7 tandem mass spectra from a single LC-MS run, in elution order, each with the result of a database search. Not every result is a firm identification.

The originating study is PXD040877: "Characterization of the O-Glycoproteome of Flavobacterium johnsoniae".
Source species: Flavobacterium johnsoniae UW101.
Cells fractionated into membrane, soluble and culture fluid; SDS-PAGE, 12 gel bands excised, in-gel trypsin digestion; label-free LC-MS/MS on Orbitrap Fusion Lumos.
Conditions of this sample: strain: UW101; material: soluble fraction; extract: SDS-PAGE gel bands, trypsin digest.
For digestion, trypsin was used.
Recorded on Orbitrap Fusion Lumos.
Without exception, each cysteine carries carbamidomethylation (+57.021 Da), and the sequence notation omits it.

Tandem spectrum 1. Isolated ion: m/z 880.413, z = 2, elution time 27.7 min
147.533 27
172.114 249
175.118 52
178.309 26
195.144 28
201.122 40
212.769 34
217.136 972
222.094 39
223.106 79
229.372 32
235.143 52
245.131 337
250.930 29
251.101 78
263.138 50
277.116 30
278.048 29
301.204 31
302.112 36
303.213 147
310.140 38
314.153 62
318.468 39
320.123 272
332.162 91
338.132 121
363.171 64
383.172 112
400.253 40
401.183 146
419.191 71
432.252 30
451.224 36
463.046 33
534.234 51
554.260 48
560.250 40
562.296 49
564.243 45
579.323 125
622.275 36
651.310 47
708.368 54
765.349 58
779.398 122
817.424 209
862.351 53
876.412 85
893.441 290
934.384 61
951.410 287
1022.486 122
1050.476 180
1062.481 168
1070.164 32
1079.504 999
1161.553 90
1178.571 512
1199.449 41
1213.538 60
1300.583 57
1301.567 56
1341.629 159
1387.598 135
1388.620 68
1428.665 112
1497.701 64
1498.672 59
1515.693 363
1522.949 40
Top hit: no peptide assigned

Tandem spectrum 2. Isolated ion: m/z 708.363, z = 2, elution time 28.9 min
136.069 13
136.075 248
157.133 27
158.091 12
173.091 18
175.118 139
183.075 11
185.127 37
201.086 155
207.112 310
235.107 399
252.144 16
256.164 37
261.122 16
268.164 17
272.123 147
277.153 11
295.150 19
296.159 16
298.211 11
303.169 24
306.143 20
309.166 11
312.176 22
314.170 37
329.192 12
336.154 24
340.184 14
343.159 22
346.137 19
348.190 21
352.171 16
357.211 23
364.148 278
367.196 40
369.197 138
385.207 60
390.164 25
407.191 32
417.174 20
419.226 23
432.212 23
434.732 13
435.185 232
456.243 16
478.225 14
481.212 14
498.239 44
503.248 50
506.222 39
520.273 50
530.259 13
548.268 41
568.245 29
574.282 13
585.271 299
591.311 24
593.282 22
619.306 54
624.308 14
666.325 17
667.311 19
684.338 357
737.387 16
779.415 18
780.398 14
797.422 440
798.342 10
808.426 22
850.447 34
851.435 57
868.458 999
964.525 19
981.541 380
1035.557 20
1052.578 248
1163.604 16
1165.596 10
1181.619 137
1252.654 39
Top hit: YAEAIALVSEGHR, probability 0.99
Ion assignments: 136.075 Imm-Y; 157.133 internal AI-28; 158.091 y1-17; 173.091 internal AE-28; 175.118 y1; 183.075 internal AE-18; 185.127 internal AI; 201.086 internal AE; 207.112 a2; 235.107 b2; 256.164 internal AIA; 272.123 internal AEA; 295.150 y2-17; 296.159 internal EAI-18; 298.211 internal IAL; 312.176 y2; 314.170 internal EAI; 336.154 a3; 346.137 b3-18; 352.171 y3-17; 364.148 b3; 369.197 y3; 385.207 internal AEAI; 407.191 a4; 417.174 b4-18; 434.732 y8(2+); 435.185 b4; 481.212 y4-17; 498.239 y4; 520.273 a5; 530.259 b5-18; 548.268 b5; 568.245 y5-17; 585.271 y5; 591.311 y11(2+); 619.306 b6; 666.325 y6-18; 667.311 y6-17; 684.338 y6; 779.415 y7-18; 780.398 y7-17; 797.422 y7; 850.447 y8-18; 851.435 y8-17; 868.458 y8; 981.541 y9; 1035.557 y10-17; 1052.578 y10; 1163.604 y11-18; 1181.619 y11; 1252.654 y12

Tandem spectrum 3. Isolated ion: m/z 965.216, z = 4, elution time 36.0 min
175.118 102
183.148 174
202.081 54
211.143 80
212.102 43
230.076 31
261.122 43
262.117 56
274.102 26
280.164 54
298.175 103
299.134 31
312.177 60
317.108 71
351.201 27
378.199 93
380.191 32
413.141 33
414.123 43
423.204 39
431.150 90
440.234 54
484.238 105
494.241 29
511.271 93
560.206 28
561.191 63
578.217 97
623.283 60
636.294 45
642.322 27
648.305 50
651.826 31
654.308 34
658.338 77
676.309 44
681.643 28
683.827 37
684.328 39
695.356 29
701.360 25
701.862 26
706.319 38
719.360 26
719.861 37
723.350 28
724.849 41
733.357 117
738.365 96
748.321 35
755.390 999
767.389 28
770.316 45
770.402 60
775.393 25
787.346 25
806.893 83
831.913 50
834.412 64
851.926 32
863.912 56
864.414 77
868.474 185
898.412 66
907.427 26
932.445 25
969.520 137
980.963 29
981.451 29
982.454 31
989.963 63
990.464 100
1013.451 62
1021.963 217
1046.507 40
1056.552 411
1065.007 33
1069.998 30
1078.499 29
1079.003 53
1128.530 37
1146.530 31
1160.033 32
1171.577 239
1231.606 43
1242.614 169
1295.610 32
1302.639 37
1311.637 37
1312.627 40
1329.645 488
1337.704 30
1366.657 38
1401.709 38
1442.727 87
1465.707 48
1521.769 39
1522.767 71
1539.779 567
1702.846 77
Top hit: KFM[Oxidation]AEM[Oxidation]KPNSVAVFNSNDIYPISADSTLPFAQHR, probability 0.99
Ion assignments: 175.118 y1; 183.148 internal PI-28; 202.081 internal NS; 211.143 internal PI; 212.102 internal PN; 230.076 internal ND; 261.122 internal YP; 262.117 internal FN; 274.102 internal SAD; 280.164 internal PIS-18; 298.175 internal PIS; 299.134 internal PNS; 312.177 y2; 317.108 internal SND; 378.199 y6(2+); 423.204 b3; 431.150 internal NSND; 440.234 y3; 484.238 internal PISAD; 494.241 b4; 511.271 y4; 623.283 b5; 648.305 b11(2+); 658.338 y5; 681.643 b18(3+); 683.827 b12(2+); 684.328 b12(2+) isotope; 706.319 b6-64; 724.849 b13-17(2+); 733.357 b13(2+); 738.365 y6-17; 755.390 y6; 770.316 b6; 770.402 y14(2+); 806.893 b14(2+); 834.412 b7-64; 851.926 y15(2+); 863.912 b15(2+); 864.414 b15(2+) isotope; 868.474 y7; 898.412 b7; 907.427 b16(2+); 969.520 y8; 1013.451 b18-17(2+); 1021.963 b18(2+); 1056.552 y9; 1069.998 b19-17(2+); 1078.499 b19(2+); 1079.003 b19(2+) isotope; 1160.033 b20(2+); 1171.577 y10; 1231.606 b11-64; 1242.614 y11; 1295.610 b11; 1302.639 b12-64; 1311.637 y12-18; 1312.627 y12-17; 1329.645 y12; 1401.709 b13-64; 1442.727 y13; 1465.707 b13; 1521.769 y14-18; 1522.767 y14-17; 1539.779 y14; 1702.846 y15

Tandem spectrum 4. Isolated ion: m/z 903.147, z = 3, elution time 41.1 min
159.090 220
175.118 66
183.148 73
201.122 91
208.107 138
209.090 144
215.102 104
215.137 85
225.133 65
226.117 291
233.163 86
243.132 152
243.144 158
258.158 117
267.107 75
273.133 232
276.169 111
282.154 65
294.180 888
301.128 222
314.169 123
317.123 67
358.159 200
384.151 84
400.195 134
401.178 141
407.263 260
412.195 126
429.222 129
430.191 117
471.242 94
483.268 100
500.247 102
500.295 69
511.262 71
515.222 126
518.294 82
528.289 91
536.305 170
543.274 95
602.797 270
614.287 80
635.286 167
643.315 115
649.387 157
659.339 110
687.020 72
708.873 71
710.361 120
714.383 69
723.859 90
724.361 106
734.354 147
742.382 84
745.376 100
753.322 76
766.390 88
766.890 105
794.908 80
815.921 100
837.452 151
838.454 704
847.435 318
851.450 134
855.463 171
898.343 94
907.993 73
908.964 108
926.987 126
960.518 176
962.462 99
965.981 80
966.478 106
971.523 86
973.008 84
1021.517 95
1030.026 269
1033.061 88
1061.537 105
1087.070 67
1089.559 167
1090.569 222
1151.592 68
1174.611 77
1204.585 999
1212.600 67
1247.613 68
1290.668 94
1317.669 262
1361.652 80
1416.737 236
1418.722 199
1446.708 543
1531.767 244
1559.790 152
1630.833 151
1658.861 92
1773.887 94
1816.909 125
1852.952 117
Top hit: KNWVDVIPHREDVLLEDIEIFK, probability 0.99
Ion assignments: 159.090 Imm-W; 225.133 b2-18; 226.117 b2-17; 243.144 b2; 276.169 y2-18; 294.180 y2; 314.169 internal VDV; 358.159 internal LED; 400.195 internal NWV; 401.178 internal WVD; 407.263 y3; 412.195 b3-17; 429.222 b3; 471.242 internal LLED; 500.247 internal WVDV; 500.295 a4; 511.262 b4-17; 515.222 internal NWVD; 518.294 y4-18; 528.289 b4; 536.305 y4; 635.286 internal PHRED; 643.315 b5; 649.387 y5; 714.383 a6; 734.354 internal PHREDV; 742.382 b6; 745.376 b12(2+); 794.908 b13(2+); 837.452 b7-18; 851.450 b14(2+); 855.463 b7; 907.993 b15(2+); 926.987 y15(2+); 1021.517 b17-17(2+); 1030.026 b17(2+); 1033.061 y17(2+); 1090.569 y18(2+); 1852.952 y15

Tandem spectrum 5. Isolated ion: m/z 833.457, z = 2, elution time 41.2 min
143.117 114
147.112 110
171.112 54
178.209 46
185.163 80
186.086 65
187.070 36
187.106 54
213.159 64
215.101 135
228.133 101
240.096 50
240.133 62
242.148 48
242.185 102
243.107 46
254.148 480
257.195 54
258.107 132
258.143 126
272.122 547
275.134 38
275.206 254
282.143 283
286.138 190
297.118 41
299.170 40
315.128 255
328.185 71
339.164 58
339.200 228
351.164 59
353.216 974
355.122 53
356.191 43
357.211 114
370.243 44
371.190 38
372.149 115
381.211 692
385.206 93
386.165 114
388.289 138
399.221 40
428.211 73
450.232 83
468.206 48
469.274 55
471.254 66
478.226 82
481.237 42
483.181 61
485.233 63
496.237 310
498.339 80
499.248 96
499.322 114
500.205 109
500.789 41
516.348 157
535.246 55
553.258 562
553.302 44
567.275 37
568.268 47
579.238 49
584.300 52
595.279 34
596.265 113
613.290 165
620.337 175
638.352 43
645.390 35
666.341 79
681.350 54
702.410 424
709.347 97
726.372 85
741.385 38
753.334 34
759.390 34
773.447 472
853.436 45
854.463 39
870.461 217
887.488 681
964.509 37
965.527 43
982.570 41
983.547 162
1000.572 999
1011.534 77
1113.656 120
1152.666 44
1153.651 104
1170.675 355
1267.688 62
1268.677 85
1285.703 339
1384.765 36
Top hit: [Gln->pyro-Glu]-QGIVDGILNAGEQLKK, probability 0.99
Ion assignments: 143.117 internal GI-28; 147.112 y1; 171.112 internal GI; 185.163 internal IV-28; 186.086 internal NA; 187.070 internal GE; 187.106 internal VD-28; 213.159 internal IV; 215.101 internal VD; 228.133 internal LN; 240.096 internal EQ-18; 242.148 internal QL; 242.185 internal LK; 243.107 internal NAG; 254.148 a3; 257.195 y2-18; 258.107 internal EQ; 272.122 internal VDG; 275.206 y2; 282.143 b3; 286.138 internal DGI; 297.118 internal GEQ-18; 299.170 internal LNA; 315.128 internal GEQ; 328.185 internal IVD; 353.216 a4; 356.191 internal LNAG; 370.243 internal QLK; 371.190 internal EQL; 372.149 internal NAGE; 381.211 b4; 385.206 internal GIVD; 386.165 internal AGEQ; 388.289 y3; 399.221 internal DGIL; 428.211 internal GEQL; 478.226 b5-18; 496.237 b5; 498.339 y4-18; 499.322 y4-17; 500.789 y9(2+); 516.348 y4; 535.246 b6-18; 553.258 b6; 645.390 y5; 666.341 b7; 702.410 y6; 773.447 y7; 870.461 y8-17; 887.488 y8; 964.509 b10; 982.570 y9-18; 983.547 y9-17; 1000.572 y9; 1113.656 y10; 1152.666 y11-18; 1153.651 y11-17; 1170.675 y11; 1267.688 y12-18; 1268.677 y12-17; 1285.703 y12; 1384.765 y13

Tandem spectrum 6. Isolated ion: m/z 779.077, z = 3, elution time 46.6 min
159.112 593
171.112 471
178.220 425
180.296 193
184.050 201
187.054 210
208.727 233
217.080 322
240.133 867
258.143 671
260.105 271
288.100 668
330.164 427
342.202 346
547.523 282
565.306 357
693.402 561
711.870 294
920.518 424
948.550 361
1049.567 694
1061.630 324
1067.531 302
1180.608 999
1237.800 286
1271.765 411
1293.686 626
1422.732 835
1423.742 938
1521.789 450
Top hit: GISVQSELVEIMENIKYNRL, probability 0.99
Ion assignments: 171.112 b2; 217.080 internal SE; 240.133 b3-18; 258.143 b3; 330.164 internal SEL; 342.202 internal ELV; 565.306 y4; 693.402 y5; 711.870 y11(2+); 920.518 y7; 1049.567 y8; 1180.608 y9; 1293.686 y10; 1422.732 y11; 1423.742 y11 isotope; 1521.789 y12

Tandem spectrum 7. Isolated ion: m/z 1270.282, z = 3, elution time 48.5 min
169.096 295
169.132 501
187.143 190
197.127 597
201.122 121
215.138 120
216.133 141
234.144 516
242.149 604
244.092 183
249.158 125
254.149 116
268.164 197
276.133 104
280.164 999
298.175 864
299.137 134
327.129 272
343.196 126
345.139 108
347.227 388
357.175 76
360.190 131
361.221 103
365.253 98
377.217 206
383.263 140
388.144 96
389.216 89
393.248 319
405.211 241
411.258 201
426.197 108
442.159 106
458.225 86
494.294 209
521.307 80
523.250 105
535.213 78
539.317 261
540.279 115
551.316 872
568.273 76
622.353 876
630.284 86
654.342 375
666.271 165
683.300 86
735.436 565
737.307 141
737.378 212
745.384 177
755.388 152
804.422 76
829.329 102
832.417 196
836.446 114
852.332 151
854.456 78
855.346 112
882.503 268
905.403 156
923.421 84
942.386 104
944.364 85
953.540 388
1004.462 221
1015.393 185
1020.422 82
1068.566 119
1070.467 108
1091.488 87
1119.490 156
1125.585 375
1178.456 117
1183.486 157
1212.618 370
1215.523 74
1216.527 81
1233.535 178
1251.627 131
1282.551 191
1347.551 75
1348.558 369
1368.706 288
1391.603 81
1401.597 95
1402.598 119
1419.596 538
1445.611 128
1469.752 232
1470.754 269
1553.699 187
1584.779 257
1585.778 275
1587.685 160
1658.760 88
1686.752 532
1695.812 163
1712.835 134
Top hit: GALYYDGDSKYDAPAVPVTIQDTVGSGDAFLAGFLSK, probability 0.99
Ion assignments: 169.096 internal AP; 169.132 internal VP-28; 187.143 internal TI-28; 197.127 internal VP; 201.122 internal VT; 215.138 internal TI; 216.133 y2-18; 234.144 y2; 242.149 b3; 244.092 internal QD; 268.164 internal PAV; 276.133 internal AGF; 280.164 internal PVT-18; 298.175 internal PVT; 299.137 internal YY-28; 327.129 internal YY; 343.196 internal TIQ; 345.139 internal QDT; 347.227 y3; 357.175 internal IQD; 377.217 a4; 389.216 internal FLAG; 405.211 b4; 411.258 internal PVTI; 442.159 internal YYD; 494.294 y4; 539.317 internal PVTIQ; 540.279 a5; 551.316 y5; 568.273 b5; 622.353 y6; 654.342 internal PVTIQD; 666.271 b12-17(2+); 683.300 b6; 735.436 y7; 855.346 b8; 882.503 y8; 942.386 b9; 953.540 y9; 1068.566 y10; 1070.467 b10; 1125.585 y11; 1212.618 y12; 1215.523 b11-18; 1216.527 b11-18 isotope; 1233.535 b11; 1251.627 y13-18; 1348.558 b12; 1368.706 y14; 1391.603 a13; 1401.597 b13-18; 1402.598 b13-18 isotope; 1419.596 b13; 1469.752 y15; 1470.754 y15 isotope; 1584.779 y16; 1585.778 y16 isotope; 1587.685 b15; 1658.760 a16; 1686.752 b16; 1695.812 y17-17; 1712.835 y17